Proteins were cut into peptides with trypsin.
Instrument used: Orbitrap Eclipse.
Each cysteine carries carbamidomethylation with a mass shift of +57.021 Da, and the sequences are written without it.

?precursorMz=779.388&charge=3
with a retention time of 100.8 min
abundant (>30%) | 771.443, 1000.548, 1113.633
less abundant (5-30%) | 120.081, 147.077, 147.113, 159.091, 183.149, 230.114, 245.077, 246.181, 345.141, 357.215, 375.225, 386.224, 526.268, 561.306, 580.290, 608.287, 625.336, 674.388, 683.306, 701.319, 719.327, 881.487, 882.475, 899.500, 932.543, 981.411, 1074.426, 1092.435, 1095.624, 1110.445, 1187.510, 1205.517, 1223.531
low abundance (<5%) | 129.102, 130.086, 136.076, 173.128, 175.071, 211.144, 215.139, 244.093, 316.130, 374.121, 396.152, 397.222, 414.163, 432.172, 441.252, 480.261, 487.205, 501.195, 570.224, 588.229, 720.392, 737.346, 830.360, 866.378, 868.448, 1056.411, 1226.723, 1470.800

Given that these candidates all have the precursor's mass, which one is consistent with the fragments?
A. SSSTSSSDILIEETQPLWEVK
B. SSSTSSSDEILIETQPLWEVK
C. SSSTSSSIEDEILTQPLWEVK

Answer: C

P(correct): 0.99
Fragment annotation:
y1+	147.113
y2+	246.181
y3+	375.225
y4+	561.306
y5+	674.388
y6+	771.443
y6++	386.224
y7+	899.500
y8+	1000.548
y9+	1113.633
y10+	1226.723
y12+	1470.800
b2+	175.071
b9+	866.378
b10+	981.411
b11+	1110.445
b12+	1223.531
y1-H2O+	129.102
y1-NH3+	130.086
y3-H2O+	357.215
y7-H2O+	881.487
y7-NH3+	882.475
y7-H2O++	441.252
y9-H2O+	1095.624
b3-H2O+	244.093
b4-H2O+	345.141
b5-H2O+	432.172
b8-H2O+	719.327
b11-H2O+	1092.435
b12-H2O+	1205.517
a2+	147.077
int PL-CO	183.149
int PL	211.144
int LT	215.139
int TQ	230.114
int ED	245.077
int WE	316.130
int EDE	374.121
int PLW	397.222
int IEDE	487.205
int PLWE	526.268
int PLWEV	625.336
imm(W)	159.091